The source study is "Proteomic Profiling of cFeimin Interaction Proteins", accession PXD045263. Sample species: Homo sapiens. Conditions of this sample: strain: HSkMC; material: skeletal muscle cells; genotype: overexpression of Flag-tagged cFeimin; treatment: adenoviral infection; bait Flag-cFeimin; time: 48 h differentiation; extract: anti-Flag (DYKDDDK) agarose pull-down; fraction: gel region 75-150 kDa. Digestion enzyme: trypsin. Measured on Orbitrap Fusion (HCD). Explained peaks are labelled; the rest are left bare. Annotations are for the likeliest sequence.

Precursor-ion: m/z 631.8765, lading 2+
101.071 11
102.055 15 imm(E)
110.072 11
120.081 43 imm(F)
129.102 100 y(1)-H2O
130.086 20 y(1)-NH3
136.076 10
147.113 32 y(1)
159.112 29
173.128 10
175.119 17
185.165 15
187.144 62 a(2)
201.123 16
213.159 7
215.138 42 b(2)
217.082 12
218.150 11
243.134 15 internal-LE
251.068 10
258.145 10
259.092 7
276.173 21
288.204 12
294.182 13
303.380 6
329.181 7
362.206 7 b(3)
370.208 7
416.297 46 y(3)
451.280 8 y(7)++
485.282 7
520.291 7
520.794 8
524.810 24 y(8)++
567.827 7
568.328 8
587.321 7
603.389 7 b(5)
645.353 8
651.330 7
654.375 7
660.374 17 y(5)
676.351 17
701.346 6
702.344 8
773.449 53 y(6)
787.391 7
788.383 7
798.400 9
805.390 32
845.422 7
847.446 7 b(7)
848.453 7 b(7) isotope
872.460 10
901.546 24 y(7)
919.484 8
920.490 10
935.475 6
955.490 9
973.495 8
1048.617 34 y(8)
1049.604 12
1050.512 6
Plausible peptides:
1. TLFKLEDLRK (0.99)
Formula: C58H99N15O16 | Monoisotopic mass: 1261.7394 Da | Precursor mass error: -0.8 ppm | Share of listed intensity explained: 54% | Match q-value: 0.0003 | Taxon: Homo sapiens